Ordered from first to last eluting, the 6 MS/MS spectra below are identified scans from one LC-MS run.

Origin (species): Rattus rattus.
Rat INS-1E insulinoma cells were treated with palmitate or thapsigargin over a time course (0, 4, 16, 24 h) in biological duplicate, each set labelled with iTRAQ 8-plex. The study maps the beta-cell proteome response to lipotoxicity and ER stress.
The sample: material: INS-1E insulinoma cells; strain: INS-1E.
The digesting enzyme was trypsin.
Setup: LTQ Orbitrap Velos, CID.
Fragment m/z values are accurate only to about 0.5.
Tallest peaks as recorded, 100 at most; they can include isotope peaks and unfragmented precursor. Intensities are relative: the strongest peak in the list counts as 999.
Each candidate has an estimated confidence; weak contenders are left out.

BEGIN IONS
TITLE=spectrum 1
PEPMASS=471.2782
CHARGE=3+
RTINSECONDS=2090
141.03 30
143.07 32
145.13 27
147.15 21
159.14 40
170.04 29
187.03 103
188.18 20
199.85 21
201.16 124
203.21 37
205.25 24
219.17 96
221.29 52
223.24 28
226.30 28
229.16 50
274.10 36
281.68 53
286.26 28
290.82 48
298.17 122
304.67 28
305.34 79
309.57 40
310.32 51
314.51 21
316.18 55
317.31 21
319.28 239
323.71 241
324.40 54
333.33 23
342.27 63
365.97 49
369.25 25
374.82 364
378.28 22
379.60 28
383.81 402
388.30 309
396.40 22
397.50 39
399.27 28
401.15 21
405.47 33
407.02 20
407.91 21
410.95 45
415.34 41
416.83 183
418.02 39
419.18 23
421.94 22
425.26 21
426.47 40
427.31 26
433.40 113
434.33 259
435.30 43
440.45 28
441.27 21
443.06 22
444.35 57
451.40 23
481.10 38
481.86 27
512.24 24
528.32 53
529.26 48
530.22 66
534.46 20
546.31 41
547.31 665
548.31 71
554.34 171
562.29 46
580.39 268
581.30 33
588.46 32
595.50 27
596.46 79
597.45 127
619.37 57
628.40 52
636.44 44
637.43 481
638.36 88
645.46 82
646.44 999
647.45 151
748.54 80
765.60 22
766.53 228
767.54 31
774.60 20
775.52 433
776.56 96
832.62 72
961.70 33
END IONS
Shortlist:
* [+304.2054]-ELVEGEK[+304.2054]: 99%
Mass error: -3.7 ppm
Matched peaks:
451.40	y1 +K[+304.2054]
580.39	y2 +E
637.43	y3 +G
319.28	y3++
766.53	y4 +E
383.81	y4++
434.33	b1 +[+304.2054]-E
547.31	b2 +L
646.44	b3 +V
323.71	b3++
775.52	b4 +E
388.30	b4++
832.62	b5 +G
416.83	b5++
619.37	y3-H2O
374.82	y4-H2O++
628.40	b3-H2O
433.40	y5++ or y1-H2O
435.30	b1 isotope
548.31	b2 isotope
581.30	y2 isotope
638.36	y3 isotope
647.45	b3 isotope
767.54	y4 isotope
776.56	b4 isotope

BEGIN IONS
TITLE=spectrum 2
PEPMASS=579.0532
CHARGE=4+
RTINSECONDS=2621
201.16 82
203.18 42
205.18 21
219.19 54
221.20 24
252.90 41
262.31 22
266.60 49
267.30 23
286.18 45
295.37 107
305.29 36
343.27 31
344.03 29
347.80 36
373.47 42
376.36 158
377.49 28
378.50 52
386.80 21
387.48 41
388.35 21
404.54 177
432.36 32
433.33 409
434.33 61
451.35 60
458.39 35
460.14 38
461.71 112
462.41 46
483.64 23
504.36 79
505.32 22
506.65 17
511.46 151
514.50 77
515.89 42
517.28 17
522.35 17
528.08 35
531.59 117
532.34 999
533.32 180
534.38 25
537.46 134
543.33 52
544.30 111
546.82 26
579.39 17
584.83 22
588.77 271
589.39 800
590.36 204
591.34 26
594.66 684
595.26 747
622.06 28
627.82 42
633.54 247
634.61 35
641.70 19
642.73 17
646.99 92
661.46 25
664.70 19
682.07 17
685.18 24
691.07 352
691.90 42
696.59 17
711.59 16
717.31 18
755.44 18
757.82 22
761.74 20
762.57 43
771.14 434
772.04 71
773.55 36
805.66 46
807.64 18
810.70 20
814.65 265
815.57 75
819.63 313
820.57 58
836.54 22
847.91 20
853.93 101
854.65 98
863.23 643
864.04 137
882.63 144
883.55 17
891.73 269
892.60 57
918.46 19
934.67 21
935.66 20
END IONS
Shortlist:
* [+304.2054]-AGVGPSC[+57.0215]DDEVDLK[+304.2054]SR: 99%
Mass error: -2.4 ppm
Matched peaks:
262.31	y2 +SR
404.54	y4++ +LK[+304.2054]
511.46	y6++ +VD
633.54	y8++ +DE
691.07	y9++ +D
771.14	y10++ +C[+57.0215]
814.65	y11++ +S
863.23	y12++ +P
891.73	y13++ +G
594.66	y13+++
376.36	b1 +[+304.2054]-A
433.33	b2 +G
532.34	b3 +V
589.39	b4 +G
295.37	b4++
773.55	b6 +PS
853.93	y12-H2O++
882.63	y13-H2O++
504.36	a3
646.99	b10++ or y15+++
377.49	b1 isotope
434.33	b2 isotope
533.32	b3 isotope
590.36	b4 isotope

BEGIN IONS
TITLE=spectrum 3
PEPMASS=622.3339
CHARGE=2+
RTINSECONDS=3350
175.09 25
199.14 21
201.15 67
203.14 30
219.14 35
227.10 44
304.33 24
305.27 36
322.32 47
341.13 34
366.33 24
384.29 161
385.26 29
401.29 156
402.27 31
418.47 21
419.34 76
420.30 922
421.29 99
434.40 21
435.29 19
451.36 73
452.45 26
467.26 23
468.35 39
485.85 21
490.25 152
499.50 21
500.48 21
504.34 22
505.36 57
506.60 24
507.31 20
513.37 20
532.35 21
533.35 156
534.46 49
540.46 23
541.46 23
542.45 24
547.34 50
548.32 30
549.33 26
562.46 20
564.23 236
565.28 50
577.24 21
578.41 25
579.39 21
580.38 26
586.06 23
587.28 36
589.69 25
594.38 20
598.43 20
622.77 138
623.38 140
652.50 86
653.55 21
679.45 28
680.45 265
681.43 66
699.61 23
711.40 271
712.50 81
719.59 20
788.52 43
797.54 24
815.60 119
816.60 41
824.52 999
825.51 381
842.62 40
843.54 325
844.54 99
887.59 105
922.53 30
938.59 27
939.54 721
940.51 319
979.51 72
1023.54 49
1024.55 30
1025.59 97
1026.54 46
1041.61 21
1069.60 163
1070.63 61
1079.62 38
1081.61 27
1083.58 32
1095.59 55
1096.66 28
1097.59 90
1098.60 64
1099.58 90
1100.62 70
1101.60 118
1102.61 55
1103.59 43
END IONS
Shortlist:
* [+304.2054]-DLFYPER: 99%
Mass error: -1.5 ppm
Matched peaks:
175.09	y1 +R
304.33	y2 +E
401.29	y3 +P
564.23	y4 +Y
711.40	y5 +F
824.52	y6 +L
420.30	b1 +[+304.2054]-D
533.35	b2 +L
680.45	b3 +F
843.54	b4 +Y
1069.60	b6 +PE
384.29	y3-NH3
547.34	y4-NH3
922.53	b5-H2O
505.36	a2
652.50	a3
1041.61	a6
385.26	y3-NH3 isotope
402.27	y3 isotope
421.29	b1 isotope
534.46	b2 isotope
565.28	y4 isotope
681.43	b3 isotope
712.50	y5 isotope
825.51	y6 isotope
844.54	b4 isotope
1070.63	b6 isotope

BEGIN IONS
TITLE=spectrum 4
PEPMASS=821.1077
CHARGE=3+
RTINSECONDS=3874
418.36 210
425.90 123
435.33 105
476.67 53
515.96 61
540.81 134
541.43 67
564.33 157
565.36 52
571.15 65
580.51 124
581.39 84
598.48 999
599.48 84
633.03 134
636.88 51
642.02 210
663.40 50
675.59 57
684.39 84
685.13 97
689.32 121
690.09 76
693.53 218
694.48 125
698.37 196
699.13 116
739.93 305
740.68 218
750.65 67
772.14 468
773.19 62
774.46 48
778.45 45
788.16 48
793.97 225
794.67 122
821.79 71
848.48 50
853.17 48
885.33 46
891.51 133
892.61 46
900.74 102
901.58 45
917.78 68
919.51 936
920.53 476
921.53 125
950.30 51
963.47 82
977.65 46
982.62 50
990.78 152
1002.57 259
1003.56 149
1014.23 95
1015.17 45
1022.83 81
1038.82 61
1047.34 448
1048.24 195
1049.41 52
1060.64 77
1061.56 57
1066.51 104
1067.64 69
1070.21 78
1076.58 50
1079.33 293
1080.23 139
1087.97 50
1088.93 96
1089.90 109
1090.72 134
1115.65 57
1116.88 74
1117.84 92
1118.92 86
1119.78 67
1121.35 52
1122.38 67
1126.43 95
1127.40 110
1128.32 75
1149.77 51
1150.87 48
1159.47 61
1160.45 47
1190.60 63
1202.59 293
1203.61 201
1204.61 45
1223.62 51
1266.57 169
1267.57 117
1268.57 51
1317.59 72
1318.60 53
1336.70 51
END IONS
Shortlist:
* [+304.2054]-LK[+304.2054]TEDSLM[+15.9949]PEEEFLR: 99%
Mass error: -0.8 ppm
Matched peaks:
435.33	y3 +FLR
564.33	y4 +E
693.53	y5 +E
919.51	y7 +PE
1066.51	y8 +M[+15.9949]
1266.57	y10 +SL
1022.83	y14++
418.36	b1 +[+304.2054]-L
425.90	b2++ +K[+304.2054]
540.81	b4++ +TE
598.48	b5++ +D
642.02	b6++ +S
698.37	b7++ +L
772.14	b8++ +M[+15.9949]
1014.23	b12++
565.36	y4 isotope
694.48	y5 isotope
920.53	y7 isotope
1067.64	y8 isotope
1267.57	y10 isotope

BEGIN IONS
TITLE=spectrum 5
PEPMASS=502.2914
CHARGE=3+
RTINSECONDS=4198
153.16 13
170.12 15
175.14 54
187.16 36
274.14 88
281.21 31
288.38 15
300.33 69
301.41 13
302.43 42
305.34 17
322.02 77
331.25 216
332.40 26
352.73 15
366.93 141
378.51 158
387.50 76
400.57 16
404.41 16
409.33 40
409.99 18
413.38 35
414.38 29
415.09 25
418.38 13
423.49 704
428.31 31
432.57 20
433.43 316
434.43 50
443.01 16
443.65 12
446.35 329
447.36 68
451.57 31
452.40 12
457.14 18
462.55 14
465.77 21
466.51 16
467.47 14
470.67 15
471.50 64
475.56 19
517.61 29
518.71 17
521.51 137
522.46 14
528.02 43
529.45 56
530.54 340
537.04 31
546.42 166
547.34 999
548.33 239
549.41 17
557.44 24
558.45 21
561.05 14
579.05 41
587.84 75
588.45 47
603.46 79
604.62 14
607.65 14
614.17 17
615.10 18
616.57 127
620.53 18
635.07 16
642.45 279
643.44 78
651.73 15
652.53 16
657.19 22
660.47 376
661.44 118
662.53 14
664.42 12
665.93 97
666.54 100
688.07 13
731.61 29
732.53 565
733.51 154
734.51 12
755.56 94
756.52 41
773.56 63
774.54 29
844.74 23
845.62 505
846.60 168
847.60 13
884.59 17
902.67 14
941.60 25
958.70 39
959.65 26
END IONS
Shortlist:
* [+304.2054]-QLGELLTDGVR: 99%
Mass error: -2.6 ppm
Matched peaks:
175.14	y1 +R
331.25	y3 +GV
446.35	y4 +D
547.34	y5 +T
660.47	y6 +L
773.56	y7 +L
387.50	y7++
537.04	y10++ +LGE
433.43	b1 +[+304.2054]-Q
546.42	b2 +L
603.46	b3 +G
732.53	b4 +E
366.93	b4++
845.62	b5 +L
423.49	b5++
958.70	b6 +L
530.54	b7++ +T
616.57	b9++ +DG
665.93	b10++ +V
428.31	y4-H2O
642.45	y6-H2O
755.56	y7-H2O
378.51	y7-H2O++
521.51	b7-H2O++
274.14	y5++ or y2
434.43	b1 isotope
447.36	y4 isotope
548.33	y5 isotope
604.62	b3 isotope
661.44	y6 isotope
733.51	b4 isotope
774.54	y7 isotope
846.60	b5 isotope

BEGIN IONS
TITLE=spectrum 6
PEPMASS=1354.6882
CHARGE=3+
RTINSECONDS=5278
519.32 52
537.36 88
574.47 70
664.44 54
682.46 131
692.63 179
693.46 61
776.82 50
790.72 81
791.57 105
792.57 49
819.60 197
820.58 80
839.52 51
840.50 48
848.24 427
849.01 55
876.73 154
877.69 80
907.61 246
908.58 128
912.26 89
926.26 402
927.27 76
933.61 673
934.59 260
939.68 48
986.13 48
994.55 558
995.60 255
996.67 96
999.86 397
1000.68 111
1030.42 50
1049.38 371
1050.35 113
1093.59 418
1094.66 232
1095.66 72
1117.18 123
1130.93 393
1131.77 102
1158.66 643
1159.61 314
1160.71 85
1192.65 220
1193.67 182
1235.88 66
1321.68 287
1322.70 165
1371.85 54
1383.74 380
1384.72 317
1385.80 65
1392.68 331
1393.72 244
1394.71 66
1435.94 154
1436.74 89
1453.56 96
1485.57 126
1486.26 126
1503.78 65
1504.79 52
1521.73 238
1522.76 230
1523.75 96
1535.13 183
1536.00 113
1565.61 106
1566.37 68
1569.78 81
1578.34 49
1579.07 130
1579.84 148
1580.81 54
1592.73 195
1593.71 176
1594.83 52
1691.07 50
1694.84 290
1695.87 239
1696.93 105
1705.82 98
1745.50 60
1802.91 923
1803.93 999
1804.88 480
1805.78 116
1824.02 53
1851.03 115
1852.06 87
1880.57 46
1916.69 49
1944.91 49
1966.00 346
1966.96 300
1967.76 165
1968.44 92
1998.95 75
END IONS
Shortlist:
* [+304.2054]-LTYHNPQPQPVDGVFVYPLAEAEVVSGFEAEAAGR: 99%
Mass error: -1.2 ppm
Matched peaks:
574.47	y6
907.61	y9 +GFE
994.55	y10 +S
1093.59	y11 +V
1192.65	y12 +V
1321.68	y13 +E
1392.68	y14 +A
1521.73	y15 +E
1592.73	y16 +A
1705.82	y17 +L
1802.91	y18 +P
1966.00	y19 +Y
1565.61	y30++
1691.07	y32++ +HN
519.32	b2 +[+304.2054]-LT
682.46	b3 +Y
819.60	b4 +H
933.61	b5 +N
1158.66	b7 +PQ
1383.74	b9 +PQ
692.63	b9++
1579.84	b11 +PV
790.72	b11++
1694.84	b12 +D
848.24	b12++
876.73	b13++ +G
1851.03	b14 +V
926.26	b14++
999.86	b15++ +F
1049.38	b16++ +V
1130.93	b17++ +Y
1235.88	b19++ +PL
1435.94	b23++
1485.57	b24++ +V
1535.13	b25++ +V
1578.34	b26++ +S
1880.57	b32++
1503.78	y15-H2O
664.44	b3-H2O
820.58	b4 isotope
908.58	y9 isotope
934.59	b5 isotope
995.60	y10 isotope
1094.66	y11 isotope
1159.61	b7 isotope
1193.67	y12 isotope
1322.70	y13 isotope
1384.72	b9 isotope
1393.72	y14 isotope
1522.76	y15 isotope
1580.81	b11 isotope
1593.71	y16 isotope
1695.87	b12 isotope
1803.93	y18 isotope
1852.06	b14 isotope
1966.96	y19 isotope